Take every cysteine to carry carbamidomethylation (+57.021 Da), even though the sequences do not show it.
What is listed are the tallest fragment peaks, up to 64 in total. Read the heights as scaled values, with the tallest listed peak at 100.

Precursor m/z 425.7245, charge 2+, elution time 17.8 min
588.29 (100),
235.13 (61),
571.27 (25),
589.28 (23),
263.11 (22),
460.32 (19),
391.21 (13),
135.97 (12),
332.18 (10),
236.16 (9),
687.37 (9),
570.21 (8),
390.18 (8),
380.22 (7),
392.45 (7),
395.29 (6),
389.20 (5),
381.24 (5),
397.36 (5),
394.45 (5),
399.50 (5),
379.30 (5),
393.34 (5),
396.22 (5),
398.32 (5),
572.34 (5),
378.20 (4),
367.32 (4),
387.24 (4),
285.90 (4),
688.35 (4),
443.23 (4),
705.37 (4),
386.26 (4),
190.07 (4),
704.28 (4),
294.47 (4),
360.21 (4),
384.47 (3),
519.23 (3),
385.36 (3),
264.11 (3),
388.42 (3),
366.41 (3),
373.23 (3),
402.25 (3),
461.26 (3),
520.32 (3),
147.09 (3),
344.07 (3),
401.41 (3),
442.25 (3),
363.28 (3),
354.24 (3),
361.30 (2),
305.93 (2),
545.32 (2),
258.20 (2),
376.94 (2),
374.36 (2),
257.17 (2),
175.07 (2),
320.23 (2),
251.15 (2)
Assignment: YVQQGQK
Match probability: 99%
Modified residues: none; Elemental formula: C37H59N11O12; Calculated mass: 849.4345 Da; Error: -0.0 ppm; Bonds covered: 5 of 6; Measured neutral mass: 849.434 Da; Residues whose order the peaks leave open: G5-Q6
Labelled peaks: 147.09 = y1, 332.18 = y3, 460.32 = y4, 588.29 = y5, 687.37 = y6, 263.11 = b2, 391.21 = b3, 519.23 = b4, 704.28 = b6, 257.17 = y2-18, 443.23 = y4-17, 571.27 = y5-17, 373.23 = b3-18, 235.13 = a2, 363.28 = a3, 461.26 = y4 isotope, 572.34 = y5-17 isotope, 589.28 = y5 isotope, 688.35 = y6 isotope

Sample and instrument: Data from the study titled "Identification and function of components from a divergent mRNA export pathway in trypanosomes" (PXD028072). The sample analysed here came from Trypanosoma cruzi Dm28c. Sample details: strain: Dm28c; genotype: wild type. The protein sample was treated with trypsin for digestion. The mass spectrometer was LTQ Orbitrap XL ETD. Fragment tolerance: 0.5 m/z.